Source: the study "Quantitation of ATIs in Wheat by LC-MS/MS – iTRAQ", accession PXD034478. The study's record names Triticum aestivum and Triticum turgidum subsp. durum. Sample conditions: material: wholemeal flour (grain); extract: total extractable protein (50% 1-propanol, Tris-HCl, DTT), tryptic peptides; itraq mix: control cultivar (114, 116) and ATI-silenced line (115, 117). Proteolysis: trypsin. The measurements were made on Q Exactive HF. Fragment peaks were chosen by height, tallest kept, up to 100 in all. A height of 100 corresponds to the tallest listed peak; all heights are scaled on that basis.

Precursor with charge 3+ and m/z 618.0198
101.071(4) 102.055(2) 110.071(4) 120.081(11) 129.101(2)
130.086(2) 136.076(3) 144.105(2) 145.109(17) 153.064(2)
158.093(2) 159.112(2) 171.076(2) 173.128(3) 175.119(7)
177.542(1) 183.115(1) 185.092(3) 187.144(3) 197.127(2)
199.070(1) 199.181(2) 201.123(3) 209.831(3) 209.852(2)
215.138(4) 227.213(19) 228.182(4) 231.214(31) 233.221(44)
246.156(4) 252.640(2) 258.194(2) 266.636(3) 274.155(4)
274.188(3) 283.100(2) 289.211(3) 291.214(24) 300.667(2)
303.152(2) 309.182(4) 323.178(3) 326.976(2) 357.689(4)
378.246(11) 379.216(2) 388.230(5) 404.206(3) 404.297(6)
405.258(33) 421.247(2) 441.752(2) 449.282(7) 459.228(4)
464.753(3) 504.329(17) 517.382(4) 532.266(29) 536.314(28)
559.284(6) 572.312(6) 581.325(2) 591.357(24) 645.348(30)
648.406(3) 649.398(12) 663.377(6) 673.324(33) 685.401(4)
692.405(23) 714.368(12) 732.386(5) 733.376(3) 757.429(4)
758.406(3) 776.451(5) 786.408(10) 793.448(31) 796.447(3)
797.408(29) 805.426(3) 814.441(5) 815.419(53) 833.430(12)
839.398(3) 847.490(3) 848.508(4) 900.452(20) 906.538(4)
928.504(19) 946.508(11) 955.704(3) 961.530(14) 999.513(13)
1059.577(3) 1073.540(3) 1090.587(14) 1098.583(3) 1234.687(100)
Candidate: [+144.1021]-MQQISTLITTSVNK[+144.1021] (high)
PTMs: an iTRAQ 4-plex tag on the N-terminus and an iTRAQ 4-plex tag on K14
Elemental formula: C74[13C]6H142N20[15N]2O25S
Monoisotopic mass: 1851.0379 Da
Precursor error: -0.2 ppm
Neutral mass: 1851.038 Da
Order taken from the database: M1-Q2
Annotated peaks: 101.071: immonium Q; 145.109: intact tag; 274.188: y1-NH3; 291.214: y1; 388.230: y2-NH3; 404.206: b2; 405.258: y2; 504.329: y3; 532.266: b3; 591.357: y4; 645.348: b4; 692.405: y5; 714.368: b5-H2O; 732.386: b5; 793.448: y6; 815.419: b6-H2O; 833.430: b6; 906.538: y7; 928.504: b7-H2O; 946.508: b7
Looks chimeric with: [+144.1021]-ENALLEFVR (2+, m/z 617.85): 175.119: y1; 459.228: b3; 572.312: b4; 663.377: y5; 685.401: b5; 814.441: b6